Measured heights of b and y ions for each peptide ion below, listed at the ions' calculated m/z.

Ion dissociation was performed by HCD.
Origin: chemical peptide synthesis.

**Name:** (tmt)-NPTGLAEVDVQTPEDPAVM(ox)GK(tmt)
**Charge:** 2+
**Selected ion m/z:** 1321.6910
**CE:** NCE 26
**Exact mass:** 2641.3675
               Peak m/z    relative abundance %              assignment
-----------------------------------------------------------------------
                344.213                      12                     b1+
                376.276                       2                     y1+
                433.297                       4                     y2+
                542.314                       3                     b3+
                580.333                       6                     y3+
                599.335                       2                     b4+
                679.401                       2                     y4+
                712.419                       7                     b5+
                847.491                      51                     y6+
                912.499                       7                     b7+
                962.518                       3                     y7+
               1011.567                       9                     b8+
               1126.594                      14                     b9+
               1150.088                       6                   y20++
               1188.613                      13                     y9+
               1225.663                      10                    b10+
               1289.661                     100                    y10+
               1353.721                       7                    b11+
               1417.719                       3                    y11+
               1454.769                       8                    b12+
               1516.788                       5                    y12+
               1631.815                       2                    y13+
               1795.891                       8                    b15+
END

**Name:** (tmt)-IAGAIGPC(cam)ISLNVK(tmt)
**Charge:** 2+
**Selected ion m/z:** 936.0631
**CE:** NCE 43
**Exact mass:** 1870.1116
               Peak m/z    relative abundance %              assignment
-----------------------------------------------------------------------
                343.254                      59                     b1+
                376.276                      53                     y1+
                414.291                      33                     b2+
                471.313                      70                     b3+
                475.344                      25                     y2+
                542.350                     100                     b4+
                589.387                      26                     y3+
                655.434                      37                     b5+
                702.471                      12                     y4+
                712.456                      28                     b6+
                789.503                      17                     y5+
                902.587                       4                     y6+
                969.539                      11                     b8+
               1082.623                       2                     b9+
               1159.671                       6                     y8+
               1169.655                       4                    b10+
               1216.692                      10                     y9+
               1329.776                       2                    y10+
               1396.782                       2                    b12+
END

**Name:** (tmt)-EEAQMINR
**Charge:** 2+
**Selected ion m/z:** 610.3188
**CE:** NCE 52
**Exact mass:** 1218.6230
               Peak m/z    relative abundance %              assignment
-----------------------------------------------------------------------
                175.119                      87                     y1+
                289.162                      13                     y2+
                359.213                      50                     b1+
                402.246                       7                     y3+
                488.255                     100                     b2+
                533.286                       4                     y4+
                559.292                      78                     b3+
                661.345                       3                     y5+
                687.351                      62                     b4+
                732.382                       6                     y6+
                818.392                       3                     b5+
                861.425                       3                     y7+
END

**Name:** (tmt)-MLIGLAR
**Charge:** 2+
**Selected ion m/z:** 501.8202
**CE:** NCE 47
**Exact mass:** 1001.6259
               Peak m/z    relative abundance %              assignment
-----------------------------------------------------------------------
                175.119                     100                     y1+
                246.156                      11                     y2+
                359.240                       3                     y3+
                361.211                      83                     b1+
                416.262                      14                     y4+
                474.295                      83                     b2+
                529.346                      10                     y5+
                587.379                      24                     b3+
                642.430                      10                     y6+
                644.400                      59                     b4+
                757.484                       5                     b5+
END

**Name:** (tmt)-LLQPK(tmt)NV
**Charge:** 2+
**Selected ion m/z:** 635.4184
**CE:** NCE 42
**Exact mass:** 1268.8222
               Peak m/z    relative abundance %              assignment
-----------------------------------------------------------------------
                343.254                      89                     b1+
                456.338                      64                     b2+
                519.857                      10                    b5++
                576.879                      10                    b6++
                584.397                      72                     b3+
                589.387                      10                     y3+
                686.440                     100                     y4+
                814.498                       9                     y5+
                927.582                      10                     y6+
END

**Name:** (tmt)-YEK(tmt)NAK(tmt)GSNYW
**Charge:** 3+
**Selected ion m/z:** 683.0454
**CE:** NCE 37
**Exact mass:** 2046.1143
               Peak m/z    relative abundance %              assignment
-----------------------------------------------------------------------
                205.097                      33                     y1+
                368.160                      24                     y2+
                393.234                      59                     b1+
                440.271                      20                    b3++
                497.292                      33                    b4++
                522.276                      75                     b2+
                532.811                      24                    b5++
                711.440                      24                    b6++
                763.430                     100                    y9++
                783.466                      14                    b8++
                827.951                      39                   y10++
                840.488                      88                    b9++
                922.019                      18                   b10++
                983.515                      39                     y6+
                993.577                      20                     b4+
               1054.552                      26                     y7+
               1064.614                      18                     b5+
               1168.595                      31                     y8+
END

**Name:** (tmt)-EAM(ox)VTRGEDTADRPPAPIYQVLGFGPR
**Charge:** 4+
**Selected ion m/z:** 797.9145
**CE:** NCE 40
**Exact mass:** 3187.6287
               Peak m/z    relative abundance %              assignment
-----------------------------------------------------------------------
                175.119                      79                     y1+
                272.172                      16                     y2+
                329.193                      21                     y3+
                359.213                      53                     b1+
                430.250                      42                     b2+
                467.255                       5                    b6++
                476.262                      11                     y4+
                533.283                      47                     y5+
                577.285                      21                     b3+
                617.800                      21                    b9++
                646.367                      58                     y6+
                668.324                       5                   b10++
                676.354                       5                     b4+
                703.843                      11                   b11++
                718.367                      11                  b18+++
                745.436                      47                     y7+
                756.422                      26                   y14++
                777.401                      26                     b5+
                804.752                      11                  y22+++
                834.473                      53                   y15++
                848.430                      11                  b21+++
                871.458                      16                  y24+++
                873.494                      42                     y8+
                927.505                      11                   y17++
                978.029                      53                   y18++
                990.524                     100                     b7+
               1035.542                      21                   y19++
               1036.557                      95                     y9+
               1128.574                      26                   y21++
               1149.641                      21                    y10+
               1206.625                      21                   y22++
               1246.694                      74                    y11+
               1414.784                      16                    y13+
               1511.837                      42                    y14+
END

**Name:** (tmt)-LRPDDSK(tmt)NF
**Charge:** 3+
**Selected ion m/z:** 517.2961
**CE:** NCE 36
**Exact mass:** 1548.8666
               Peak m/z    relative abundance %              assignment
-----------------------------------------------------------------------
                166.086                       8                     y1+
                250.181                       4                    b2++
                280.129                       4                     y2+
                298.708                       2                    b3++
                356.221                      72                    b4++
                413.735                     100                    b5++
                457.251                       4                    b6++
                499.355                       4                     b2+
                526.267                       2                    y7++
                635.880                       4                    b7++
                637.387                      12                     y3+
                692.901                       3                    b8++
                711.435                       7                     b4+
                724.419                      54                     y4+
                826.462                      18                     b5+
                839.446                      32                     y5+
                913.494                       5                     b6+
                954.473                       4                     y6+
               1051.526                      12                     y7+
END

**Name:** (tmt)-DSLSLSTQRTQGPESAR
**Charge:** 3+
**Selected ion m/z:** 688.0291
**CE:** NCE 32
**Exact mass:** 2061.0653
               Peak m/z    relative abundance %              assignment
-----------------------------------------------------------------------
                175.119                     100                     y1+
                246.156                       7                     y2+
                333.188                      32                     y3+
                345.197                      32                     b1+
                432.229                      24                     b2+
                545.313                      24                     b3+
                559.283                      15                     y5+
                565.289                       7                   y10++
                615.813                       5                   y11++
                616.305                      34                     y6+
                632.345                      63                     b4+
                659.329                       5                   y12++
                659.862                       7                   b10++
                723.891                       7                   b11++
                744.363                      17                     y7+
                745.429                      27                     b5+
                752.402                      12                   b12++
                759.387                      10                   y14++
                815.929                       7                   y15++
                832.461                      15                     b6+
                845.411                      27                     y8+
                859.445                      37                   y16++
                865.450                      17                   b14++
                908.966                       7                   b15++
                933.509                       5                     b7+
                944.484                      17                   b16++
END

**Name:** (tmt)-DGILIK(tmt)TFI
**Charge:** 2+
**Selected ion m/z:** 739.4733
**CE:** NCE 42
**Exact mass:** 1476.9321
               Peak m/z    relative abundance %              assignment
-----------------------------------------------------------------------
                279.170                       1                     y2+
                345.197                      42                     b1+
                402.219                      50                     b2+
                515.303                      85                     b3+
                549.868                      28                    b6++
                600.392                      29                    b7++
                628.387                     100                     b4+
                673.926                       7                    b8++
                737.476                      34                     y4+
                741.471                      43                     b5+
                850.560                      18                     y5+
                963.644                      11                     y6+
               1076.728                       1                     y7+
               1133.750                       9                     y8+
END

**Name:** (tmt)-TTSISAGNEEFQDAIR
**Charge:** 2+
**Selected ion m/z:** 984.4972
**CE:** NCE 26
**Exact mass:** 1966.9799
               Peak m/z    relative abundance %              assignment
-----------------------------------------------------------------------
                175.119                      41                     y1+
                288.203                       7                     y2+
                331.218                      34                     b1+
                359.240                     100                     y3+
                432.266                      23                     b2+
                474.267                       8                     y4+
                519.298                      29                     b3+
                602.326                       5                     y5+
                632.382                      53                     b4+
                719.414                      27                     b5+
                749.394                      22                     y6+
                790.451                      25                     b6+
                847.472                       9                     b7+
                878.437                      15                     y7+
                961.515                      11                     b8+
               1007.479                       4                     y8+
               1090.558                      15                     b9+
               1121.522                       4                     y9+
               1178.544                      22                    y10+
               1219.600                      20                    b10+
               1249.581                      13                    y11+
               1336.613                      34                    y12+
               1366.669                       5                    b11+
               1449.697                       7                    y13+
               1494.727                       4                    b12+
               1536.729                       9                    y14+
               1609.754                      23                    b13+
               1637.777                      11                    y15+
               1793.875                       6                    b15+
END

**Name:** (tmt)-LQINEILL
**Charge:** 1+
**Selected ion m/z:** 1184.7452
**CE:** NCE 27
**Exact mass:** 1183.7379
               Peak m/z    relative abundance %              assignment
-----------------------------------------------------------------------
                343.254                      12                     b1+
                471.313                      30                     b2+
                584.397                      30                     b3+
                698.440                      16                     b4+
                827.482                      65                     b5+
                842.498                       2                     y7+
                940.567                     100                     b6+
               1053.651                      74                     b7+
END

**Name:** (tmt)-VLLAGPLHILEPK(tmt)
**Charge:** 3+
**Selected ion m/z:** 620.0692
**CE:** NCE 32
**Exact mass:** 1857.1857
               Peak m/z    relative abundance %              assignment
-----------------------------------------------------------------------
                329.239                       2                     b1+
                376.276                       6                     y1+
                442.323                       2                     b2+
                473.328                      73                     y2+
                483.303                      12                    y6++
                515.834                     100                    b8++
                555.407                       4                     b3+
                572.376                      43                    b9++
                588.371                       1                    y8++
                602.371                      22                     y3+
                616.882                       1                    y9++
                626.444                       6                     b4+
                628.918                      19                   b10++
                683.465                      18                     b5+
                693.440                      28                   b11++
                715.455                      52                     y4+
                765.484                       2                   y12++
                780.518                       1                     b6+
                828.539                      22                     y5+
                893.602                      42                     b7+
                965.598                       3                     y6+
               1030.661                       2                     b8+
END

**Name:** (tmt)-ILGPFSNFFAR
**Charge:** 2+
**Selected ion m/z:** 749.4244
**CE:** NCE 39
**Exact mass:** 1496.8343
               Peak m/z    relative abundance %              assignment
-----------------------------------------------------------------------
                175.119                      42                     y1+
                246.156                       5                     y2+
                343.254                     100                     b1+
                393.224                       6                     y3+
                456.338                      48                     b2+
                493.248                       2                    y8++
                513.360                      35                     b3+
                540.293                       4                     y4+
                654.336                       3                     y5+
                741.368                       7                     y6+
                757.481                      14                     b5+
                844.513                       9                     b6+
                888.436                       3                     y7+
                958.556                      25                     b7+
                985.489                      20                     y8+
               1042.510                      51                     y9+
               1105.624                      12                     b8+
               1155.595                      42                    y10+
               1252.693                       4                     b9+
END